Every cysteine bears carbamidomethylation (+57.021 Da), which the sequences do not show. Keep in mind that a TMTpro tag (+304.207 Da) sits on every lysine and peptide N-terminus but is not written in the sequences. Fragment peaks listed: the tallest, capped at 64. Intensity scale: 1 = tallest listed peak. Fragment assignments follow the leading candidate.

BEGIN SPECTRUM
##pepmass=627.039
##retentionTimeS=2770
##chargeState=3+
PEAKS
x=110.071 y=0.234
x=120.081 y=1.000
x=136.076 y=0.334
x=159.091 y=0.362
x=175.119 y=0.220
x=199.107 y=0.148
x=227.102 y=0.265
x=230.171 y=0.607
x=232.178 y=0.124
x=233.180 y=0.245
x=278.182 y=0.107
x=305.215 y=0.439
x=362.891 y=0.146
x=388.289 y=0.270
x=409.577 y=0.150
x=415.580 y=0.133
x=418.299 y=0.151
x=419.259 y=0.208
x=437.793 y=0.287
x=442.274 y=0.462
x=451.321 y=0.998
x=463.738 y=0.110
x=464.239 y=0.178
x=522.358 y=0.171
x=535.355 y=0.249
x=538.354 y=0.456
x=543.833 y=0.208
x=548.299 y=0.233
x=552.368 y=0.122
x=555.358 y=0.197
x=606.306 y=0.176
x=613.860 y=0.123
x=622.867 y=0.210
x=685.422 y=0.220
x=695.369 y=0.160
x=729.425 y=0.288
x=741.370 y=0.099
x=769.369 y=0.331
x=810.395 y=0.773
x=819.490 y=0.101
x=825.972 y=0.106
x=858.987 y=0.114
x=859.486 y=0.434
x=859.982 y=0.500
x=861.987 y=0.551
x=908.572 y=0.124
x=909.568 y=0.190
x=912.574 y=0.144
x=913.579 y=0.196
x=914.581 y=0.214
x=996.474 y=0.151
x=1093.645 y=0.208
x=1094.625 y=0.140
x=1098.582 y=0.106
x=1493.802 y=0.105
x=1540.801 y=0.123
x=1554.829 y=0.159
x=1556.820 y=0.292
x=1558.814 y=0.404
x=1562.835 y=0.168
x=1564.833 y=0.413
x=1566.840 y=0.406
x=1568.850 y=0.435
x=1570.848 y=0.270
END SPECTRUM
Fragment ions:
ion	m/z
F immonium	120.081
y1	451.321
b4	810.395
whole tag	305.215
W immonium	159.091
y3 2+	535.355
b2	548.299
b1	419.259
b3	695.369
b5	996.474
Likeliest peptide: NEFDWKK, 90%
PTMs: only the fixed ones
Elemental formula: C69[13C]21H138N14[15N]6O22
Calculated mass: 1878.0821 Da
Matched intensity: 27%
Bond coverage: 6 of 6
From protein: Epoxide hydrolase 1 (EPHX1, P07099)
Residues: 99-105
Species: Homo sapiens
Neutral mass: 1878.095 Da
Residues the ladder does not order: none

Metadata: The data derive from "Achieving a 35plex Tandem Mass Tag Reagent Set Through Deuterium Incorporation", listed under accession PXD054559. Species of origin: Homo sapiens. Conditions of this sample: material: cells. The peptides come from proteins digested with trypsin. Note that fragmentation was by HCD.